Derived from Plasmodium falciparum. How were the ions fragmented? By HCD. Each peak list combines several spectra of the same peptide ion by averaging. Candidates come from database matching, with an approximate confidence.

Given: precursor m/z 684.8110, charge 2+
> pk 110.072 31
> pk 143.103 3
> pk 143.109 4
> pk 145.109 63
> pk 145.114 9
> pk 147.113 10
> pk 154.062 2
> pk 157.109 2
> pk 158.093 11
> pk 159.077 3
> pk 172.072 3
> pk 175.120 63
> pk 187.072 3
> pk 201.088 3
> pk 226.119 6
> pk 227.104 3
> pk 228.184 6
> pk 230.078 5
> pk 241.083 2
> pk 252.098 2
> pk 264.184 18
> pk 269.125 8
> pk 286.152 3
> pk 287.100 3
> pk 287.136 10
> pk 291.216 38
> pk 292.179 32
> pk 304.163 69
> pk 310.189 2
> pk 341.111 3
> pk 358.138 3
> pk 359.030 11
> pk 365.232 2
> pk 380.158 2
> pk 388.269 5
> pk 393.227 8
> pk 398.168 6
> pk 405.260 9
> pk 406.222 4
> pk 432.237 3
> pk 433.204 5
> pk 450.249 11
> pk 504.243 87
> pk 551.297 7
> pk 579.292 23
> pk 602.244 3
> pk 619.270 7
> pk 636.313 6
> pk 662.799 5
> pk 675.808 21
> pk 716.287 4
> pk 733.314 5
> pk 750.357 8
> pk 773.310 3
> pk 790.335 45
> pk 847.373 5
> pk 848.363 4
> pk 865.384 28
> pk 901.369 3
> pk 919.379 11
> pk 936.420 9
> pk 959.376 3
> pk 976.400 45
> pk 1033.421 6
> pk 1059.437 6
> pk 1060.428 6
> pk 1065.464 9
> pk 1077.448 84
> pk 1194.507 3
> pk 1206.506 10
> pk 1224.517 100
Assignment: [+144.1021]-FTGEGNDAEER
Reliability: 99%
Other possibilities: n/a
PTMs: an iTRAQ 4-plex tag on the N-terminus
Chemical formula: C53[13C]3H85N16[15N]O23
Calculated mass: 1367.6075 Da
Explained intensity: 73%
From protein: Hsp70-Hsp90 organising protein (HOP, Q8ILC1)
Position in protein: 194-204
Organism: Plasmodium falciparum
Fragment annotation: cleaved tag at 145.11; y1-H2O at 157.11; y1-NH3 at 158.09; internal-TG at 159.08; internal-GN at 172.07; y1 at 175.12; internal-GE at 187.07; internal-AE at 201.09; internal-ND at 230.08; a1 at 264.18; y2-H2O at 286.15; internal-GND at 287.10; y2-NH3 at 287.14; b1 at 292.18; y2 at 304.16; internal-GEGN at 358.14; a2 at 365.23; b2 at 393.23; b3-H2O at 432.24; y3 at 433.20; b3 at 450.25; y4 at 504.24; a4 at 551.30; b4 at 579.29; y5-NH3 at 602.24; y5 at 619.27; b5 at 636.31; parent-H2O++ at 675.81; y6-NH3 at 716.29; y6 at 733.31; b6 at 750.36; y7-NH3 at 773.31; y7 at 790.34; b7-H2O at 847.37; b7-NH3 at 848.36; b7 at 865.38; y8-H2O at 901.37; y8 at 919.38; b8 at 936.42; y9-NH3 at 959.38; y9 at 976.40; y10-H2O at 1059.44; y10-NH3 at 1060.43; b9 at 1065.46; y10 at 1077.45; b10 at 1194.51